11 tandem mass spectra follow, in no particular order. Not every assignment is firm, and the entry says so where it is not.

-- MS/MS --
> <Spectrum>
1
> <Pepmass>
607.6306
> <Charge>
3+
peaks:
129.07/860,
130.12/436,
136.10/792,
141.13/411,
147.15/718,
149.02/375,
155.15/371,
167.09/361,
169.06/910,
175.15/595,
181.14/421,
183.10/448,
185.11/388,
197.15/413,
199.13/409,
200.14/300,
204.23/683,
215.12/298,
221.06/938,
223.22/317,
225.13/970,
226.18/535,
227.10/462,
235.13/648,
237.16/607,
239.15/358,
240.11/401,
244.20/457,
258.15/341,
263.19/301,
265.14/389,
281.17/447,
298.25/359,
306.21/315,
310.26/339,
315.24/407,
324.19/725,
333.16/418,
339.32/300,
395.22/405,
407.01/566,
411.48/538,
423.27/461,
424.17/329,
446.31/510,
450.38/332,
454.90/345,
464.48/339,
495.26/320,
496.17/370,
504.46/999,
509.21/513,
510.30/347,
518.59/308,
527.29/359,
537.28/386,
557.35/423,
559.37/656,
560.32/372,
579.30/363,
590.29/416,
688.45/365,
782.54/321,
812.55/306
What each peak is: y1 +K = 147.15 | y2 +G = 204.23 | y3 +E = 333.16 | y4 +L = 446.31 | y5 +L = 559.37 | y6 +E = 688.45 | y11++ = 537.28 | b3 +VSH = 324.19 | b4 +V = 423.27 | y4-H2O++ or y4-NH3++ = 215.12
Best match: VSHVST[Phospho]GGGASLELLEGK, probability 45% / VSHVSTGGGAS[Phospho]LELLEGK, probability 35% / VSHVS[Phospho]TGGGASLELLEGK, probability 15%
Same sequence; the site is what is uncertain.

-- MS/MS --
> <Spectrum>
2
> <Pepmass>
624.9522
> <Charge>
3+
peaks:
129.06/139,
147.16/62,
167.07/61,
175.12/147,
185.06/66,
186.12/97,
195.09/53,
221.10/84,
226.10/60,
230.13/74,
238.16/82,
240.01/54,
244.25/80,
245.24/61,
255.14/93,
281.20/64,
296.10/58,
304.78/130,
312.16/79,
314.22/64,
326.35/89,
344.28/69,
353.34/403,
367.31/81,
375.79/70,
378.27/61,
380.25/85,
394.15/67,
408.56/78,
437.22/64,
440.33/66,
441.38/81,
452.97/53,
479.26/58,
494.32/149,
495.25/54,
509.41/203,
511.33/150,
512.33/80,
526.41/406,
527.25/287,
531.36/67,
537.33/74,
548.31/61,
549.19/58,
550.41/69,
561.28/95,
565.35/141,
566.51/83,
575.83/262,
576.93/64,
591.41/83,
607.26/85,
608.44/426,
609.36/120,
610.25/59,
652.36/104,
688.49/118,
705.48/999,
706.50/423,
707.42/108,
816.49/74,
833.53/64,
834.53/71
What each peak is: no ion series assigned
Best match: no confident match

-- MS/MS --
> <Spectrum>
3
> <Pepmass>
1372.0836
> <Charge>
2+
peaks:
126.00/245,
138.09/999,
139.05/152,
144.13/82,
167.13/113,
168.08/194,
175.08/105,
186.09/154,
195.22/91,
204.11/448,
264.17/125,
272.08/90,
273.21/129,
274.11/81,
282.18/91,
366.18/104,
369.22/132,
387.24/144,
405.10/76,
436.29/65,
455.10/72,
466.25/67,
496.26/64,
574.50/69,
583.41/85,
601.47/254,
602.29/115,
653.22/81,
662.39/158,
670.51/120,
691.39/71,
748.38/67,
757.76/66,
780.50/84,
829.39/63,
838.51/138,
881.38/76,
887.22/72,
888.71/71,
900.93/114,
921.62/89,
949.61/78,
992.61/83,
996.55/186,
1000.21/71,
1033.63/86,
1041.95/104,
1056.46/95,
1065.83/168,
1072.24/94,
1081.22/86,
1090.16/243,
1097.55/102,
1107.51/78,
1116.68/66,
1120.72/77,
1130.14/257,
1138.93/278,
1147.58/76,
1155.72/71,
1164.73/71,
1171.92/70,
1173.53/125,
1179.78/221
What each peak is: y3 +EEK = 405.10 | y5 +PV = 601.47 | y8 +HQS[Phospho] = 1033.63 | y14++ = 829.39 | y16++ +PS = 921.62 | b7 = 748.38 | y3-H2O = 387.24 | y6-H3PO4 = 670.51 | y10-H3PO4 = 1179.78 | y14-H3PO4++ = 780.50 | y18-H3PO4++ = 949.61 | b3-H3PO4 = 272.08 | b4-H3PO4 = 369.22 | b5-H3PO4 = 466.25 | a2 = 175.08 | y19++ or y20-H3PO4++ = 1041.95 | y21++ or y22-H3PO4++ = 1138.93 | y5 isotope = 602.29
Best match: MAS[Phospho]PPPSGPPSAAHTPFHQS[Phospho]PVEEK, probability 90% / MASPPPS[Phospho]GPPSAAHTPFHQS[Phospho]PVEEK, probability 5%
Same sequence; the site is what is uncertain.

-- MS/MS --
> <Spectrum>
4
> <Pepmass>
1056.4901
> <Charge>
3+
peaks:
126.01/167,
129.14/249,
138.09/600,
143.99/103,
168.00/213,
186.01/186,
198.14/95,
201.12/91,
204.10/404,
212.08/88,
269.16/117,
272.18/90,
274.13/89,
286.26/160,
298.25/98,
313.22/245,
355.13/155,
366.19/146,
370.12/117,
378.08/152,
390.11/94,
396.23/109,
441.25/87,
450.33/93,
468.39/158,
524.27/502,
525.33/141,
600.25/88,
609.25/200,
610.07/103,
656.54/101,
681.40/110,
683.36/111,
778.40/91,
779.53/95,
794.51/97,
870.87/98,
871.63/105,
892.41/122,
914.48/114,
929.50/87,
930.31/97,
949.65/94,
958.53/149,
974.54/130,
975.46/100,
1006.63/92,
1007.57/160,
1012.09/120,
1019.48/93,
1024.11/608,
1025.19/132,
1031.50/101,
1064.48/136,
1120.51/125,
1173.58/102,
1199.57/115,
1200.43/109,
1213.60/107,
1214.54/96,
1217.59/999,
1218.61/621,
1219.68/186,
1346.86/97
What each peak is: no ion series assigned
Best match: not identified

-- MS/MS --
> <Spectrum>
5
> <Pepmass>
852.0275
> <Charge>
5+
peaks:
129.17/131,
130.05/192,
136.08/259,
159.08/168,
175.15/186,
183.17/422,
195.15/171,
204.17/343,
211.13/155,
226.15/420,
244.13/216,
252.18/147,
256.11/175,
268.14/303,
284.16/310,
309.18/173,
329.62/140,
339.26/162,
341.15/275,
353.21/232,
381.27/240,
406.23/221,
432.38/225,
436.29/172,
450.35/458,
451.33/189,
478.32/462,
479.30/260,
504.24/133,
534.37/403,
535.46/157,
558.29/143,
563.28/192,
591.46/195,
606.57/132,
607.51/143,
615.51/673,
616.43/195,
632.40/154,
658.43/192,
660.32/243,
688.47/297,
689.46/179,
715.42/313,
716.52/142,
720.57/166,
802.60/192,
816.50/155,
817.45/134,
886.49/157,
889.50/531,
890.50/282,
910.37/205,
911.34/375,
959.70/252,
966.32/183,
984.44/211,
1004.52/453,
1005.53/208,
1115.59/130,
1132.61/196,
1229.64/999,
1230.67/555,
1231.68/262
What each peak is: no ion series assigned
Best match: unassigned

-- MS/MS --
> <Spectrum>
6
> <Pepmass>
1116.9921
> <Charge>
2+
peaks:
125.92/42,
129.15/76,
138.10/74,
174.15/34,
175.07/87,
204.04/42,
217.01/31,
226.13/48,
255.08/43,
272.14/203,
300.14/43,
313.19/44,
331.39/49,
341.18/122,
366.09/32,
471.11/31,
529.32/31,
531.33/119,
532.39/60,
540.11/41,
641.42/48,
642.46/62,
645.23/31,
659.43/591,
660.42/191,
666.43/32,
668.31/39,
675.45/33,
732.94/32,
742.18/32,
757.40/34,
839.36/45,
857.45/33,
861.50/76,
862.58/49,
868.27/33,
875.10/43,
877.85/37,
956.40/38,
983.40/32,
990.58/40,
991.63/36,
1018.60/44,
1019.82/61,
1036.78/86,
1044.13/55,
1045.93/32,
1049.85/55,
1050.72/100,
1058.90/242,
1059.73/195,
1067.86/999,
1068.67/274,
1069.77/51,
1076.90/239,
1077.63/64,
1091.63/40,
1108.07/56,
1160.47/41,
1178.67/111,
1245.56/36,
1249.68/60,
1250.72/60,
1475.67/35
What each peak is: no ion series assigned
Best match: unassigned

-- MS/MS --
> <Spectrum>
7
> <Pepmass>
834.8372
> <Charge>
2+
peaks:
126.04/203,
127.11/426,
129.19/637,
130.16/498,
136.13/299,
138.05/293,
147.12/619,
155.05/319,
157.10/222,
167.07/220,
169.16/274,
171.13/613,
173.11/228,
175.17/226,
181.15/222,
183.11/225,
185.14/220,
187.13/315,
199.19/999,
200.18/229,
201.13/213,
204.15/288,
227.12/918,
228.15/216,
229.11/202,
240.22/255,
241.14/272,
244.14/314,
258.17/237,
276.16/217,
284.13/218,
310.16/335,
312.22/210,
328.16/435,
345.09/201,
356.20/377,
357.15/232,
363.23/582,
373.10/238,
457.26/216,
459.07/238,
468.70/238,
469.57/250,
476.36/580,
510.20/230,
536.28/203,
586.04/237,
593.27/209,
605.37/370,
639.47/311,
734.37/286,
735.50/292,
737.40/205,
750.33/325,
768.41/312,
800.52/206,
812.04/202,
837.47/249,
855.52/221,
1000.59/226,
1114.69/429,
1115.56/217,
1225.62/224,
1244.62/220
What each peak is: y1 +K = 147.12 | y2 +E = 276.16 | y3 +S = 363.23 | y4 +I = 476.36 | y5 +E = 605.37 | y6 +Y = 768.41 | b2 +TP = 199.19 | b3 +E = 328.16 | b4 +E = 457.26 | b7 +GGY = 734.37 | y1-H2O = 129.19 | y2-H2O = 258.17 | y7-H3PO4 = 837.47 | y8-H3PO4 = 1000.59 | y10-H3PO4 = 1114.69 | y13-H3PO4++ = 735.50 | b2-H2O = 181.15 | b3-H2O = 310.16 | a2 = 171.13 | Imm-Y = 136.13 | y10-H3PO4 isotope = 1115.56
Best match: TPEEGGYS[Phospho]YEISEK, probability 98%

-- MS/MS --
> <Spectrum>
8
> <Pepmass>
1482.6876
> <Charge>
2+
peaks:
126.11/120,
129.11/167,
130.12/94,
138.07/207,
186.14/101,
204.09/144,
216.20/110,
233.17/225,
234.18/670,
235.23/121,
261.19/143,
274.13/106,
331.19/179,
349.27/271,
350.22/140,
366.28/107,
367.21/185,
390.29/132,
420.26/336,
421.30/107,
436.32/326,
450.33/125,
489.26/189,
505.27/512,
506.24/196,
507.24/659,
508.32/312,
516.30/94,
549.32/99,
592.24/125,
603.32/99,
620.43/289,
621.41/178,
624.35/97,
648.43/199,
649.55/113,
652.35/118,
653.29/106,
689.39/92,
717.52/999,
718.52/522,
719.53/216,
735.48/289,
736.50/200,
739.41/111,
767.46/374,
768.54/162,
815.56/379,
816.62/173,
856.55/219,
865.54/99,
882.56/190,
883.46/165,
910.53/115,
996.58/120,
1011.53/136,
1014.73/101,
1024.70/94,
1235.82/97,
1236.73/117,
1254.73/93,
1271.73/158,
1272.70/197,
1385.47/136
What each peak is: y2 +SK = 234.18 | y3 +D = 349.27 | y4 +A = 420.26 | y5 +S = 507.24 | y6 +L = 620.43 | y7 +F = 767.46 | y8 +D = 882.56 | y9 +E = 1011.53 | y11 +PY = 1271.73 | b13++ = 739.41 | y1-H2O = 129.11 | y2-H2O = 216.20 | y3-H2O = 331.19 | y5-H2O = 489.26 | y6-NH3 = 603.32 | y8-NH3 = 865.54 | b6-H3PO4 = 648.43 | b7-H3PO4 = 815.56 | b11-H3PO4 or y22-H2O++ = 1235.82 | y4 isotope = 421.30 | y7 isotope = 768.54 | b7-H3PO4 isotope = 816.62
Best match: VLS[Phospho]PLRS[Phospho]PPLLGSESPYEDFLSADSK, probability 40% / VLS[Phospho]PLRSPPLLGSES[Phospho]PYEDFLSADSK, probability 30% / VLS[Phospho]PLRSPPLLGS[Phospho]ESPYEDFLSADSK, probability 20% / VLSPLRS[Phospho]PPLLGSES[Phospho]PYEDFLSADSK, probability 5%
Same sequence; the site is what is uncertain.

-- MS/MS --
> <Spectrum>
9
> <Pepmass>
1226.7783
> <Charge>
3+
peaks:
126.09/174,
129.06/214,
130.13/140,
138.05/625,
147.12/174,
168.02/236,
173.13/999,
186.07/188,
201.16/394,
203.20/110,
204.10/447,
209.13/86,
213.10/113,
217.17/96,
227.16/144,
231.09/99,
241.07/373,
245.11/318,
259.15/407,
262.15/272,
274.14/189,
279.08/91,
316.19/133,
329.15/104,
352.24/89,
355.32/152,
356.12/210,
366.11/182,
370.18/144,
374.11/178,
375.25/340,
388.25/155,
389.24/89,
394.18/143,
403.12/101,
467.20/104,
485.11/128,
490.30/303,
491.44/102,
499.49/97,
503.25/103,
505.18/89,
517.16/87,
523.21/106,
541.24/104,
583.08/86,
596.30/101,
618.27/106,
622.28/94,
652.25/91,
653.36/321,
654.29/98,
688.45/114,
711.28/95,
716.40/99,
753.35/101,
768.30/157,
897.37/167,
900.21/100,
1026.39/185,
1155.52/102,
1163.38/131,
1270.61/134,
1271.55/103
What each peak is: y1 +K = 147.12 | y2 +D = 262.15 | y3 +L = 375.25 | y4 +D = 490.30 | y5 +Y = 653.36 | y6 +D = 768.30 | y7 +E = 897.37 | y8 +E = 1026.39 | y9 +E = 1155.52 | y10 +D = 1270.61 | b2 +TV = 201.16 | b3 +D = 316.19 | b4 +S = 403.12 | y2-NH3 = 245.11 | b13-H3PO4++ = 711.28 | a2 = 173.13 | y4 isotope = 491.44 | y5 isotope = 654.29 | y10 isotope = 1271.55
Best match: TVDSDSTMS[Phospho]KEEEEEEEDEEDEEEDYDLDK, probability 35% / TVDSDS[Phospho]TMSKEEEEEEEDEEDEEEDYDLDK, probability 30% / TVDSDST[Phospho]MSKEEEEEEEDEEDEEEDYDLDK, probability 25% / TVDS[Phospho]DSTMSKEEEEEEEDEEDEEEDYDLDK, probability 5%
Same sequence; the site is what is uncertain.

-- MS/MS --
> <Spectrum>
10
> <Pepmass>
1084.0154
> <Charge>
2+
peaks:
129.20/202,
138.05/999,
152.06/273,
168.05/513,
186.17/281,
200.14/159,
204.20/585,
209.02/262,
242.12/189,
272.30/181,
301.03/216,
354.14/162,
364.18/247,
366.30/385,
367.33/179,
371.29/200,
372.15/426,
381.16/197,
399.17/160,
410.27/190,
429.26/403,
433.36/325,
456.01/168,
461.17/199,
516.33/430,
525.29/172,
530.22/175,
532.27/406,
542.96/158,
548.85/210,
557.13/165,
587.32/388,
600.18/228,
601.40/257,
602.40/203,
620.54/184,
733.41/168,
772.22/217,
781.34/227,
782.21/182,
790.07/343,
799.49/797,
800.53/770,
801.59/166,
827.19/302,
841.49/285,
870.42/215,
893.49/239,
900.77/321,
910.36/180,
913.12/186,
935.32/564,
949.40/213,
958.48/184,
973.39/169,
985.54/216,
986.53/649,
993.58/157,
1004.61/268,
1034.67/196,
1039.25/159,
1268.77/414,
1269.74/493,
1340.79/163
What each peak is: y3 +PQK = 372.15 | y4 +G = 429.26 | y5 +S = 516.33 | y6 +A = 587.32 | y8 +PD = 799.49 | y9 +A = 870.42 | y13 = 1268.77 | b2 +AK = 200.14 | b7 = 827.19 | b10++ +APT = 548.85 | y1-H2O = 129.20 | y3-H2O = 354.14 | b4-H3PO4 = 366.30 | b13-H3PO4 = 1269.74 | y8-H2O or b15-H2O++ = 781.34 | y18++ or y19-H3PO4++ = 935.32 | precursor-H3PO4++ = 1034.67
Best match: AKPS[Phospho]PEHAPTISAPDASGPQK at M+1, probability 98%

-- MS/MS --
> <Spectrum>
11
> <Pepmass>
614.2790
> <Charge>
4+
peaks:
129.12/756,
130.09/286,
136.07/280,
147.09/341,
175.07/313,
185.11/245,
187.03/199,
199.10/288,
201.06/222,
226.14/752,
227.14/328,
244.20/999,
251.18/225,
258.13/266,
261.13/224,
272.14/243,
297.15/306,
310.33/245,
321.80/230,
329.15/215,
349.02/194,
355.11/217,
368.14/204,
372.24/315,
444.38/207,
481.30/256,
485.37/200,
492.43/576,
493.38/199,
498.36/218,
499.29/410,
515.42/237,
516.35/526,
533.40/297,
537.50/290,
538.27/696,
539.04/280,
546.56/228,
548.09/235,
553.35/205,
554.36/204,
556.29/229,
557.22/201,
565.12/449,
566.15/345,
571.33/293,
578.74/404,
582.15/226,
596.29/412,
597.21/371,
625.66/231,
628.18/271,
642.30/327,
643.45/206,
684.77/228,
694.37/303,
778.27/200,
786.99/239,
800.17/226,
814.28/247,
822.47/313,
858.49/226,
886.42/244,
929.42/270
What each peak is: y1 +K = 147.09 | y2 +P = 244.20 | y3 +K = 372.24 | y4++ +E = 251.18 | b5 = 571.33 | b6 +A = 642.30 | y1-H2O = 129.12 | y2-H2O = 226.14 | y8-H3PO4 = 929.42 | y14-H3PO4++ = 786.99 | y15-H3PO4++ = 822.47 | b2-H2O = 199.10
Best match: ESEPQAAADATEVKES[Phospho]TEEKPK, probability 65% / ESEPQAAADAT[Phospho]EVKESTEEKPK, probability 15% / ESEPQAAADATEVKEST[Phospho]EEKPK, probability 15%
Same sequence; the site is what is uncertain.

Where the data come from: The biological source of the sample is Mus musculus. The mass spectrometer was Orbitrap Fusion Lumos. The fragment scans are low resolution (about ±0.5 m/z).